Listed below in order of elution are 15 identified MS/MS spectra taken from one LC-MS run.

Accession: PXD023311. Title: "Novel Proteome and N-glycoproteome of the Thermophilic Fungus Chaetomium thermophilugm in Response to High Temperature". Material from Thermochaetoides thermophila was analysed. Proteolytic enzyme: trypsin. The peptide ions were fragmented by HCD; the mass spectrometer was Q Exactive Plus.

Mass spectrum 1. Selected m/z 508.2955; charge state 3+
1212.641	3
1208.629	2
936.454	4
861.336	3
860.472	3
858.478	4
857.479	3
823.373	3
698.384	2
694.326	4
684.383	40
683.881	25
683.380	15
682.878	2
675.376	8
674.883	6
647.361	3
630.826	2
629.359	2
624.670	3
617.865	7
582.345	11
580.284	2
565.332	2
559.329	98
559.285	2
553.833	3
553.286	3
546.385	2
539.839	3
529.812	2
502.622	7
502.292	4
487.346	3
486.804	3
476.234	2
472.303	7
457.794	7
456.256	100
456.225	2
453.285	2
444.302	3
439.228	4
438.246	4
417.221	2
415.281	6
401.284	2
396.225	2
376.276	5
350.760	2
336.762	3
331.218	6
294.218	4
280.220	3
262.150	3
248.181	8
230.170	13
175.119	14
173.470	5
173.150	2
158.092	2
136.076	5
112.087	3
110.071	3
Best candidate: (tmt)-K(tmt)IENYGANR
Assignment confidence: 99%
Mods: a TMT 6/10/11-plex tag on the N-terminus and a TMT 6/10/11-plex tag on K1
Share of listed intensity explained: 22%
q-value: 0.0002
Species: Chaetomium thermophilum
Fragment annotation: 112.087 -> imm. R-NH3 | 136.076 -> imm. Y | 158.092 -> y1-NH3 | 175.119 -> y1 | 230.170 -> whole tag | 294.218 -> b1++ | 350.760 -> b2++ | 415.281 -> b3++ | 417.221 -> y4 | 472.303 -> b4++ | 502.292 -> precursor-H2O+++ | 502.622 -> precursor-NH3+++ | 553.833 -> b5++ | 580.284 -> y5 | 582.345 -> b6++ | 617.865 -> b7++ | 674.883 -> b8++ | 694.326 -> y6 | 823.373 -> y7 | 936.454 -> y8

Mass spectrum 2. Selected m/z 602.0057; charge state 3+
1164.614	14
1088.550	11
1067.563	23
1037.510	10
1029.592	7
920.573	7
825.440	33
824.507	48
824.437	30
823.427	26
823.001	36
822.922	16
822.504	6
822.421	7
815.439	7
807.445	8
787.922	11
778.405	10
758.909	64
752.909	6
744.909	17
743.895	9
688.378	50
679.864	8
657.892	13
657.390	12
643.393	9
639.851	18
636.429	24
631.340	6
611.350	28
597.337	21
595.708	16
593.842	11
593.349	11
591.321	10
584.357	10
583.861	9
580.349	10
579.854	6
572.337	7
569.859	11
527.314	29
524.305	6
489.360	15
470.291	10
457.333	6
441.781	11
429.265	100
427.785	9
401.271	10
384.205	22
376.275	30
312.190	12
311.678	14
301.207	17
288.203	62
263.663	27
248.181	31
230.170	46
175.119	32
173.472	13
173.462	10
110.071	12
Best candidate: (tmt)-AQPPPPYGRPPELR
Assignment confidence: 99%
Mods: a TMT 6/10/11-plex tag on the N-terminus
Share of listed intensity explained: 43%
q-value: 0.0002
Species: Chaetomium thermophilum
Fragment annotation: 175.119 -> y1 | 230.170 -> whole tag | 288.203 -> y2 | 301.207 -> b1 | 401.271 -> a2 | 429.265 -> b2 | 591.321 -> y10++ | 597.337 -> b9++ | 611.350 -> y5 | 631.340 -> y11-NH3++ | 639.851 -> y11++ | 679.864 -> y12-NH3++ | 688.378 -> y12++ | 743.895 -> y13-NH3++ | 758.909 -> b12++ | 807.445 -> y7-NH3 | 1067.563 -> y9-NH3 | 1164.614 -> y10-NH3

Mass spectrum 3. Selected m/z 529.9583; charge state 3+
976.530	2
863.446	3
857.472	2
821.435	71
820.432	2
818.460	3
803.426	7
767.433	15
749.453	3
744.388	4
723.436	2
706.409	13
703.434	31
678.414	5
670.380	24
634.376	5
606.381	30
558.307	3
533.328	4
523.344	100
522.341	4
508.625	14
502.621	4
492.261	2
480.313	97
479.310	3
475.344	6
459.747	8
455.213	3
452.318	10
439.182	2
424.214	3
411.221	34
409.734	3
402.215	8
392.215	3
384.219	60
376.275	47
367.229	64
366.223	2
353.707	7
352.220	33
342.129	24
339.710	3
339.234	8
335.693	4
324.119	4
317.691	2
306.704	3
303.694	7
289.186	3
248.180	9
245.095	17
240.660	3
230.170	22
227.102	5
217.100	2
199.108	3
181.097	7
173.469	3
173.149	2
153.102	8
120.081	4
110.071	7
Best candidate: (tmt)-HLPEDPM(ox)FK(tmt)
Assignment confidence: 99%
Mods: a TMT 6/10/11-plex tag on the N-terminus, oxidation on M7 and a TMT 6/10/11-plex tag on K9
Share of listed intensity explained: 89%
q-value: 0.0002
Species: Chaetomium thermophilum
Fragment annotation: 110.071 -> imm. H | 120.081 -> imm. F | 199.108 -> int PE-CO | 217.100 -> int PM(ox)-CO | 227.102 -> int PE | 230.170 -> whole tag | 240.660 -> b2++ | 245.095 -> int PM(ox) | 289.186 -> b3++ | 303.694 -> y3-CH4SO++ | 324.119 -> int PED-H2O | 335.693 -> y3++ | 339.234 -> a1 | 342.129 -> int PED | 352.220 -> y4-CH4SO++ | 353.707 -> b4++ | 367.229 -> b1 | 376.275 -> y1 | 384.219 -> y4++ | 402.215 -> b5-H2O++ | 411.221 -> b5++ | 439.182 -> int PEDP | 452.318 -> a2 | 455.213 -> int LPED | 459.747 -> b6++ | 480.313 -> b2 | 508.625 -> precursor-CH4SO+++ | 523.344 -> y2 | 606.381 -> y3-CH4SO | 670.380 -> y3 | 678.414 -> a4 | 703.434 -> y4-CH4SO | 706.409 -> b4 | 767.433 -> y4 | 803.426 -> b5-H2O | 818.460 -> y5-CH4SO | 821.435 -> b5

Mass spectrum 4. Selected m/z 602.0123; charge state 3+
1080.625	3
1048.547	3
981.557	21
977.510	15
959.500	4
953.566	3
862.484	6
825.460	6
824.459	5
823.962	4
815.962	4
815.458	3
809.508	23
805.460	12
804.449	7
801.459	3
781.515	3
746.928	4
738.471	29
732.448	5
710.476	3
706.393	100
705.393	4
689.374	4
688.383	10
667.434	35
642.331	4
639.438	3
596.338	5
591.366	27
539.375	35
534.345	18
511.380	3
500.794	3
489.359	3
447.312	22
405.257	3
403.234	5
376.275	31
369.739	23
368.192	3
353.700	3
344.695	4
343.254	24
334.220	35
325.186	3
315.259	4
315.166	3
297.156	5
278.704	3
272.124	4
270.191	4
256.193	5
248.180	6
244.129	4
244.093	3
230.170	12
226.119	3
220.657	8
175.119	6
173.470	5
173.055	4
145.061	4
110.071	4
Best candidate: (tmt)-VLEC(cam)IRPLAPNHR
Assignment confidence: 85%
Mods: a TMT 6/10/11-plex tag on the N-terminus and carbamidomethylation on C4
Share of listed intensity explained: 7%
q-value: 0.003
Species: Chaetomium thermophilum
Fragment annotation: 110.071 -> imm. H | 175.119 -> y1 | 230.170 -> whole tag | 500.794 -> b6++ | 596.338 -> precursor-NH3+++ | 746.928 -> b11++ | 804.449 -> y7 | 815.458 -> b12++ | 815.962 -> b12++ isotope

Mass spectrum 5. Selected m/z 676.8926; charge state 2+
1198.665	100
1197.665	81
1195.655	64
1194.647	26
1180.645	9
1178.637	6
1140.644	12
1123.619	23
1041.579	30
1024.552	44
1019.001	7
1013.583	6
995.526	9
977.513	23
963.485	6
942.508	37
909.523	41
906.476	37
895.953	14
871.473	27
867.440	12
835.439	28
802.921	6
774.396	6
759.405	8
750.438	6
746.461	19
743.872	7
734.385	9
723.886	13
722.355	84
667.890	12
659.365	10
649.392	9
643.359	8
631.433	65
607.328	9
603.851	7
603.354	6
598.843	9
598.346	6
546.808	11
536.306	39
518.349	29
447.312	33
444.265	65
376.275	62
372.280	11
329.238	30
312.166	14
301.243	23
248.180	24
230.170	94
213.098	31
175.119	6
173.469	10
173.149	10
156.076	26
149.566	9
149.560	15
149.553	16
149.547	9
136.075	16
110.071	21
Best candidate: (tmt)-VDYDLAAK(tmt)
Assignment confidence: 99%
Mods: a TMT 6/10/11-plex tag on the N-terminus and a TMT 6/10/11-plex tag on K8
Share of listed intensity explained: 46%
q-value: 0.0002
Species: Chaetomium thermophilum
Fragment annotation: 136.075 -> imm. Y | 230.170 -> whole tag | 301.243 -> a1 | 329.238 -> b1 | 376.275 -> y1 | 444.265 -> b2 | 447.312 -> y2 | 518.349 -> y3 | 607.328 -> b3 | 631.433 -> y4 | 667.890 -> precursor-H2O++ | 722.355 -> b4 | 746.461 -> y5 | 835.439 -> b5 | 906.476 -> b6 | 909.523 -> y6 | 977.513 -> b7 | 1024.552 -> y7

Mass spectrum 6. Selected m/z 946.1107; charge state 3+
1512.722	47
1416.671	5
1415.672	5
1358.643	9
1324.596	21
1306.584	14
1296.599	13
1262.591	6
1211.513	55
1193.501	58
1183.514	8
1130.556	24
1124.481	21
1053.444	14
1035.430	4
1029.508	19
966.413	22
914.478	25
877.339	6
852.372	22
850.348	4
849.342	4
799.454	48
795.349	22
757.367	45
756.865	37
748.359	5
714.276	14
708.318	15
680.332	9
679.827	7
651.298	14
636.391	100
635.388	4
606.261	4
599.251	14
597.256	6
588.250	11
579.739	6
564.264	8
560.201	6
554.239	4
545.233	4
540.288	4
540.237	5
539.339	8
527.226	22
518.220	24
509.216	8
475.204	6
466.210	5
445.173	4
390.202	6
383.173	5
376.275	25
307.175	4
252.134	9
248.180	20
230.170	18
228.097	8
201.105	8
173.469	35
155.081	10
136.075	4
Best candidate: (tmt)-C(cam)SSSGSGNSASIPGPMTDDYPYK(tmt)
Assignment confidence: 99%
Mods: a TMT 6/10/11-plex tag on the N-terminus, carbamidomethylation on C1 and a TMT 6/10/11-plex tag on K23
Share of listed intensity explained: 78%
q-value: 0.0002
Species: Chaetomium thermophilum
Fragment annotation: 136.075 -> imm. Y | 155.081 -> int PG | 230.170 -> whole tag | 252.134 -> int PGP | 376.275 -> y1 | 383.173 -> int PGPM | 390.202 -> b1 | 445.173 -> int PMTD | 539.339 -> y2 | 560.201 -> int PMTDD | 564.264 -> b3 | 599.251 -> int PGPMTD | 636.391 -> y3 | 651.298 -> b4 | 679.827 -> y9++ | 680.332 -> y9++ isotope | 708.318 -> b5 | 756.865 -> y11++ | 757.367 -> y11++ isotope | 795.349 -> b6 | 799.454 -> y4 | 852.372 -> b7 | 914.478 -> y5 | 966.413 -> b8 | 1029.508 -> y6 | 1035.430 -> b9-H2O | 1053.444 -> b9 | 1124.481 -> b10 | 1130.556 -> y7 | 1183.514 -> a11 | 1193.501 -> b11-H2O | 1211.513 -> b11 | 1296.599 -> a12 | 1306.584 -> b12-H2O | 1324.596 -> b12 | 1358.643 -> y9 | 1415.672 -> y10 | 1416.671 -> y10 isotope | 1512.722 -> y11

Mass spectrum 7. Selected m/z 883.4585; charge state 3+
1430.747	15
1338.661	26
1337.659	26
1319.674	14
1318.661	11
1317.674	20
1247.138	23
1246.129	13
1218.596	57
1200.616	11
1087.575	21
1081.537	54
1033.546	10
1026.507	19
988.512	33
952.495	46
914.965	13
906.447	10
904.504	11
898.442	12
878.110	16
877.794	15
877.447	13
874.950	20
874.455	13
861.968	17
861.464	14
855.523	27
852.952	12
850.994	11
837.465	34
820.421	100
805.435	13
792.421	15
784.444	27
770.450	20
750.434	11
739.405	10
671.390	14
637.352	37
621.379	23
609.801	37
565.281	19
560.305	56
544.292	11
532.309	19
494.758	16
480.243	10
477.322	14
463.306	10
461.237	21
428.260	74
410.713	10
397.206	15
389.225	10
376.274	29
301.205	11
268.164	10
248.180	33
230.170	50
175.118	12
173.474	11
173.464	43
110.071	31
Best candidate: (tmt)-AC(cam)VPYPAVETIHEDSIC(cam)TK(tmt)
Assignment confidence: 90%
Mods: a TMT 6/10/11-plex tag on the N-terminus, carbamidomethylation on C2, carbamidomethylation on C17 and a TMT 6/10/11-plex tag on K19
Share of listed intensity explained: 53%
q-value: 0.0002
Species: Chaetomium thermophilum
Fragment annotation: 110.071 -> imm. H | 230.170 -> whole tag | 268.164 -> int PAV | 301.205 -> b1 | 376.274 -> y1 | 397.206 -> int PAVE | 461.237 -> b2 | 477.322 -> y2 | 532.309 -> a3 | 560.305 -> b3 | 609.801 -> y8++ | 637.352 -> y3 | 750.434 -> y4 | 792.421 -> a5 | 820.421 -> b5 | 837.465 -> y5 | 877.447 -> precursor-H2O+++ | 906.447 -> b14++ | 914.965 -> y14++ | 952.495 -> y6 | 988.512 -> b7 | 1081.537 -> y7 | 1087.575 -> b8 | 1218.596 -> y8 | 1317.674 -> b10 | 1430.747 -> b11

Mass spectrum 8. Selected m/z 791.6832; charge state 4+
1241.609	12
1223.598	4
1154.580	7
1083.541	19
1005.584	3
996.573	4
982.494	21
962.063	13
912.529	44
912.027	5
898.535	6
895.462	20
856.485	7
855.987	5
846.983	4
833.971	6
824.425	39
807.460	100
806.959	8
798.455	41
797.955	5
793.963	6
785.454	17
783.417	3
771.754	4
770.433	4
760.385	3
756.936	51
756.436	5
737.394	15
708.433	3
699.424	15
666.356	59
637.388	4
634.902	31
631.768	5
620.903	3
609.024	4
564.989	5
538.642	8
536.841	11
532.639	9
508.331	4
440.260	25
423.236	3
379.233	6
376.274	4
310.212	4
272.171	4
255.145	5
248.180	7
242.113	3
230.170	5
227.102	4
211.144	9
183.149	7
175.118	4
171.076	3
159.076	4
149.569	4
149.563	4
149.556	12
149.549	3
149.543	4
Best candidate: (tmt)-VK(tmt)SELGPVEDTPLVSATSASAPEPAPR
Assignment confidence: 99%
Mods: a TMT 6/10/11-plex tag on the N-terminus and a TMT 6/10/11-plex tag on K2
Share of listed intensity explained: 79%
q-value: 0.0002
Species: Chaetomium thermophilum
Fragment annotation: 159.076 -> int SA | 175.118 -> y1 | 183.149 -> int PL-CO | 211.144 -> int PL | 227.102 -> int PE | 230.170 -> whole tag | 255.145 -> y2-NH3 | 272.171 -> y2 | 310.212 -> int PLV | 423.236 -> y4-NH3 | 440.260 -> y4 | 508.331 -> b5++ | 536.841 -> b6++ | 634.902 -> b8++ | 666.356 -> y6 | 699.424 -> b9++ | 737.394 -> y7 | 756.936 -> b10++ | 798.455 -> b11-H2O++ | 807.460 -> b11++ | 824.425 -> y8 | 846.983 -> b12-H2O++ | 855.987 -> b12++ | 856.485 -> b12++ isotope | 895.462 -> y9 | 912.529 -> b13++ | 962.063 -> b14++ | 982.494 -> y10 | 996.573 -> b15-H2O++ | 1005.584 -> b15++ | 1083.541 -> y11 | 1154.580 -> y12 | 1223.598 -> y13-H2O | 1241.609 -> y13

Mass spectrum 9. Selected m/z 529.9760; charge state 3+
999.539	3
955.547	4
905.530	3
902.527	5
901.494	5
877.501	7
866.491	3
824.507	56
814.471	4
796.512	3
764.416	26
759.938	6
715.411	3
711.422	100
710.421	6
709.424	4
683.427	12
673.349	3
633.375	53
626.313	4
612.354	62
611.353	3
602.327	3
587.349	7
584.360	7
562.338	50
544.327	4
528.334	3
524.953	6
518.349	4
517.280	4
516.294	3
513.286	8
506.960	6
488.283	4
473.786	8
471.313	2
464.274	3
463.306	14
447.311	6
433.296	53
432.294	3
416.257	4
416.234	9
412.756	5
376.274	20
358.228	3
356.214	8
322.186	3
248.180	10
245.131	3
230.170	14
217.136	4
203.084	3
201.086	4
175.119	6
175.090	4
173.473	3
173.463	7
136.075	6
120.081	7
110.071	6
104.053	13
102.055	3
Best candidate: (tmt)-GEPVVLMAEGK(tmt)
Assignment confidence: 99%
Mods: a TMT 6/10/11-plex tag on the N-terminus and a TMT 6/10/11-plex tag on K11
Share of listed intensity explained: 74%
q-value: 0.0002
Species: Chaetomium thermophilum
Fragment annotation: 102.055 -> imm. E | 104.053 -> imm. M | 175.090 -> int MA-CO | 201.086 -> int AE | 203.084 -> int MA | 217.136 -> int LM-CO | 230.170 -> whole tag | 245.131 -> int LM | 376.274 -> y1 | 416.234 -> b2 | 433.296 -> y2 | 513.286 -> b3 | 544.327 -> y3-H2O | 562.338 -> y3 | 584.360 -> a4 | 611.353 -> int PVVLMA | 612.354 -> b4 | 633.375 -> y4 | 683.427 -> a5 | 711.422 -> b5 | 764.416 -> y5 | 796.512 -> a6 | 824.507 -> b6 | 877.501 -> y6 | 955.547 -> b7

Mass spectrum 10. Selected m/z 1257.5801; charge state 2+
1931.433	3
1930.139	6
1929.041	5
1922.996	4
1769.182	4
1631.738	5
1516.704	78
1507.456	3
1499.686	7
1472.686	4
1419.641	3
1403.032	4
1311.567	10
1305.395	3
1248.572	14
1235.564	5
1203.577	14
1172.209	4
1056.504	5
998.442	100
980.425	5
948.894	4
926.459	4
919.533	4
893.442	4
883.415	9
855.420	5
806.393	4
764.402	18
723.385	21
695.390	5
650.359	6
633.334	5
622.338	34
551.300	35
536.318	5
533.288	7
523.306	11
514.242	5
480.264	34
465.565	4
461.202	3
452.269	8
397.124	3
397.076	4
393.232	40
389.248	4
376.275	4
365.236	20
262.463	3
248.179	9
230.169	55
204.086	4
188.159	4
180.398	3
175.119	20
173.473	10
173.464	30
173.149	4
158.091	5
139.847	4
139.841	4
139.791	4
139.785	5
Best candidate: (tmt)-YSAATC(cam)DPSEFYENNFTLR
Assignment confidence: 99%
Mods: a TMT 6/10/11-plex tag on the N-terminus and carbamidomethylation on C6
Share of listed intensity explained: 78%
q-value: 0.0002
Species: Chaetomium thermophilum
Fragment annotation: 158.091 -> y1-NH3 | 175.119 -> y1 | 230.169 -> whole tag | 365.236 -> a1 | 389.248 -> y3 | 393.232 -> b1 | 452.269 -> a2 | 461.202 -> int PSEF | 480.264 -> b2 | 523.306 -> a3 | 533.288 -> b3-H2O | 536.318 -> y4 | 551.300 -> b3 | 622.338 -> b4 | 633.334 -> y5-NH3 | 650.359 -> y5 | 695.390 -> a5 | 723.385 -> b5 | 764.402 -> y6 | 855.420 -> a6 | 883.415 -> b6 | 893.442 -> y7 | 980.425 -> b7-H2O | 998.442 -> b7 | 1056.504 -> y8 | 1203.577 -> y9 | 1248.572 -> precursor-H2O++ | 1311.567 -> b10 | 1419.641 -> y11 | 1499.686 -> y12-NH3 | 1516.704 -> y12 | 1631.738 -> y13

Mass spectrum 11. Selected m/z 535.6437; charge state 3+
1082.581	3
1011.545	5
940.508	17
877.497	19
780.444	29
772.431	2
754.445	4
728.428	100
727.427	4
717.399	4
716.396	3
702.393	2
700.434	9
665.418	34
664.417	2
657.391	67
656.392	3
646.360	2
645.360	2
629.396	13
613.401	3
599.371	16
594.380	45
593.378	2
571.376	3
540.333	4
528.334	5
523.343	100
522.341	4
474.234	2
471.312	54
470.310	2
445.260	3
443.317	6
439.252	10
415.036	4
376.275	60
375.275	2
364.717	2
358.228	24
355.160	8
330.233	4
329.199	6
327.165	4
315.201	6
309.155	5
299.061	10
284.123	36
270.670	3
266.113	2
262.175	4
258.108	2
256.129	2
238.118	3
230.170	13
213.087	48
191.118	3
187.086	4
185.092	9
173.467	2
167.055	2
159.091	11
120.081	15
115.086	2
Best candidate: (tmt)-QLWAPDAAFK(tmt)
Assignment confidence: 99%
Mods: a TMT 6/10/11-plex tag on the N-terminus and a TMT 6/10/11-plex tag on K10
Share of listed intensity explained: 85%
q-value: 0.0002
Species: Chaetomium thermophilum
Fragment annotation: 120.081 -> imm. F | 159.091 -> imm. W | 185.092 -> int PD-CO | 213.087 -> int PD | 230.170 -> whole tag | 258.108 -> int DAA | 262.175 -> y2++ | 284.123 -> int APD | 330.233 -> a1 | 355.160 -> int APDA | 358.228 -> b1 | 376.275 -> y1 | 439.252 -> y6++ | 443.317 -> a2 | 471.312 -> b2 | 523.343 -> y2 | 594.380 -> y3 | 629.396 -> a3 | 657.391 -> b3 | 665.418 -> y4 | 700.434 -> a4 | 728.428 -> b4 | 780.444 -> y5 | 877.497 -> y6 | 940.508 -> b6 | 1011.545 -> b7 | 1082.581 -> b8

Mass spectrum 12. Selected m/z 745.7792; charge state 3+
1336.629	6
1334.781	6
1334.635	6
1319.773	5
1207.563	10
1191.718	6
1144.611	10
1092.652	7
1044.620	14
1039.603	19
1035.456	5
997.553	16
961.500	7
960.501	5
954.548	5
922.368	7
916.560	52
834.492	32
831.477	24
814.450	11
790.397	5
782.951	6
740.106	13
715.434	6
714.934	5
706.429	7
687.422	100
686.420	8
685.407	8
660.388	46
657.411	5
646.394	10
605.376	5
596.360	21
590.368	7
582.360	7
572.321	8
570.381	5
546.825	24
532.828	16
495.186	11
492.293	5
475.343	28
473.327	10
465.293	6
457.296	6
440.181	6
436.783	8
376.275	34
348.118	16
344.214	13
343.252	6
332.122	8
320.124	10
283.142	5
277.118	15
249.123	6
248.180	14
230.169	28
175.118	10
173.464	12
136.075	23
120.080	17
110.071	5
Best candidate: (tmt)-VK(tmt)GEGYVQPLTLGLFR
Assignment confidence: 99%
Mods: a TMT 6/10/11-plex tag on the N-terminus and a TMT 6/10/11-plex tag on K2
Share of listed intensity explained: 34%
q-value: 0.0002
Species: Chaetomium thermophilum
Fragment annotation: 120.080 -> imm. F | 136.075 -> imm. Y | 175.118 -> y1 | 230.169 -> whole tag | 436.783 -> b4++ | 465.293 -> b5++ | 492.293 -> y4 | 546.825 -> b6++ | 596.360 -> b7++ | 605.376 -> y5 | 660.388 -> b8++ | 706.429 -> y6 | 740.106 -> precursor-NH3+++ | 916.560 -> y8 | 1044.620 -> y9 | 1092.652 -> b6 | 1191.718 -> b7 | 1319.773 -> b8

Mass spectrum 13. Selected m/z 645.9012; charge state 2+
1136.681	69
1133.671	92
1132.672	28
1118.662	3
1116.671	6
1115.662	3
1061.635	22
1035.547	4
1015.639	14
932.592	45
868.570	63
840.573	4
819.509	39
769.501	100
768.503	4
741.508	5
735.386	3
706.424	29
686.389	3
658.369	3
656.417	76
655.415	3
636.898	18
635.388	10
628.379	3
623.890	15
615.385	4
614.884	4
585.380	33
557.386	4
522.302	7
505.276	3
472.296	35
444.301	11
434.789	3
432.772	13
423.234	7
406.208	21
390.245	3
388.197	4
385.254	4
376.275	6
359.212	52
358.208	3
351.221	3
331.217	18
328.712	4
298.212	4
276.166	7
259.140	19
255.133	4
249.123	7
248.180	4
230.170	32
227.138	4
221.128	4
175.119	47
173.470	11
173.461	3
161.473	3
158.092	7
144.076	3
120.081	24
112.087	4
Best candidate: (tmt)-EIIALVFTR
Assignment confidence: 99%
Mods: a TMT 6/10/11-plex tag on the N-terminus
Share of listed intensity explained: 69%
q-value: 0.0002
Species: Chaetomium thermophilum
Fragment annotation: 112.087 -> imm. R-NH3 | 120.081 -> imm. F | 158.092 -> y1-NH3 | 175.119 -> y1 | 221.128 -> int FT-CO | 230.170 -> whole tag | 249.123 -> int FT | 259.140 -> y2-NH3 | 276.166 -> y2 | 298.212 -> int IIA | 331.217 -> a1 | 359.212 -> b1 | 406.208 -> y3-NH3 | 423.234 -> y3 | 444.301 -> a2 | 472.296 -> b2 | 505.276 -> y4-NH3 | 522.302 -> y4 | 557.386 -> a3 | 585.380 -> b3 | 635.388 -> y5 | 636.898 -> precursor-H2O++ | 656.417 -> b4 | 706.424 -> y6 | 741.508 -> a5 | 769.501 -> b5 | 819.509 -> y7 | 840.573 -> a6 | 868.570 -> b6 | 932.592 -> y8 | 1015.639 -> b7

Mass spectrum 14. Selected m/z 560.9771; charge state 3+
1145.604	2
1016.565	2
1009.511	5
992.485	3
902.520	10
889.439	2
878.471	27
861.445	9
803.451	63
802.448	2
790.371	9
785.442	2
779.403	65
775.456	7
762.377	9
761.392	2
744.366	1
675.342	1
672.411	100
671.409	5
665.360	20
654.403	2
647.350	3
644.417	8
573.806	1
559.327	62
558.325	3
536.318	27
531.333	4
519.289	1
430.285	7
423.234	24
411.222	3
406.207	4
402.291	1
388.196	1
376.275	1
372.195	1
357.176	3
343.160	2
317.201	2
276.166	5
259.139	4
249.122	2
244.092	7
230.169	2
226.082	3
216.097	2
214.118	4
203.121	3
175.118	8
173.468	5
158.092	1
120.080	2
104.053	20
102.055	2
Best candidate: (tmt)-SLELMVNEIFTR
Assignment confidence: 99%
Mods: a TMT 6/10/11-plex tag on the N-terminus
Share of listed intensity explained: 93%
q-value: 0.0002
Species: Chaetomium thermophilum
Fragment annotation: 102.055 -> imm. E | 104.053 -> imm. M | 120.080 -> imm. F | 158.092 -> y1-NH3 | 175.118 -> y1 | 214.118 -> int VN | 216.097 -> int NE-CO | 226.082 -> int NE-H2O | 230.169 -> whole tag | 244.092 -> int NE | 249.122 -> int FT | 259.139 -> y2-NH3 | 276.166 -> y2 | 317.201 -> b1 | 343.160 -> int VNE | 357.176 -> int NEI | 402.291 -> a2 | 406.207 -> y3-NH3 | 423.234 -> y3 | 430.285 -> b2 | 519.289 -> y4-NH3 | 531.333 -> a3 | 536.318 -> y4 | 559.327 -> b3 | 644.417 -> a4 | 647.350 -> y5-H2O | 654.403 -> b4-H2O | 665.360 -> y5 | 672.411 -> b4 | 761.392 -> y6-H2O | 762.377 -> y6-NH3 | 775.456 -> a5 | 779.403 -> y6 | 785.442 -> b5-H2O | 803.451 -> b5 | 861.445 -> y7-NH3 | 878.471 -> y7 | 902.520 -> b6 | 992.485 -> y8-NH3 | 1009.511 -> y8 | 1016.565 -> b7 | 1145.604 -> b8

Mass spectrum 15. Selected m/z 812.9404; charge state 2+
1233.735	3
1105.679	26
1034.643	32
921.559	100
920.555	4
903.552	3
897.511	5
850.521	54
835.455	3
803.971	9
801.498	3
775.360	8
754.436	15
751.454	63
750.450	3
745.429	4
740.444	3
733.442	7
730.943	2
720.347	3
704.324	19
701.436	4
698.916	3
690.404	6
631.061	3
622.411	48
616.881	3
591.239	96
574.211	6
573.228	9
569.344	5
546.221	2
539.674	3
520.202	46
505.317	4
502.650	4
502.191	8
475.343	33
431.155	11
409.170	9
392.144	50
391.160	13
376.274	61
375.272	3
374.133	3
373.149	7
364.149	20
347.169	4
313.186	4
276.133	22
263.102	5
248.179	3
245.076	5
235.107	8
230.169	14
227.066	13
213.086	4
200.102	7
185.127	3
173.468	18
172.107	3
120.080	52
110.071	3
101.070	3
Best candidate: (ac)-SDFQAIAVEFVK(tmt)
Assignment confidence: 99%
Mods: acetylation on the N-terminus and a TMT 6/10/11-plex tag on K12
Share of listed intensity explained: 85%
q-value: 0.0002
Species: Chaetomium thermophilum
Fragment annotation: 101.070 -> imm. Q | 120.080 -> imm. F | 172.107 -> int QA-CO | 185.127 -> int AI | 200.102 -> int QA | 227.066 -> b2-H2O | 230.169 -> whole tag | 235.107 -> int DF-CO | 245.076 -> b2 | 263.102 -> int DF | 276.133 -> int FQ | 313.186 -> int QAI | 347.169 -> int FQA | 364.149 -> a3 | 374.133 -> b3-H2O | 376.274 -> y1 | 391.160 -> int DFQ | 392.144 -> b3 | 475.343 -> y2 | 502.191 -> b4-H2O | 520.202 -> b4 | 573.228 -> b5-H2O | 574.211 -> b5-NH3 | 591.239 -> b5 | 622.411 -> y3 | 704.324 -> b6 | 733.442 -> y4-H2O | 751.454 -> y4 | 775.360 -> b7 | 850.521 -> y5 | 903.552 -> y6-H2O | 921.559 -> y6 | 1034.643 -> y7 | 1105.679 -> y8 | 1233.735 -> y9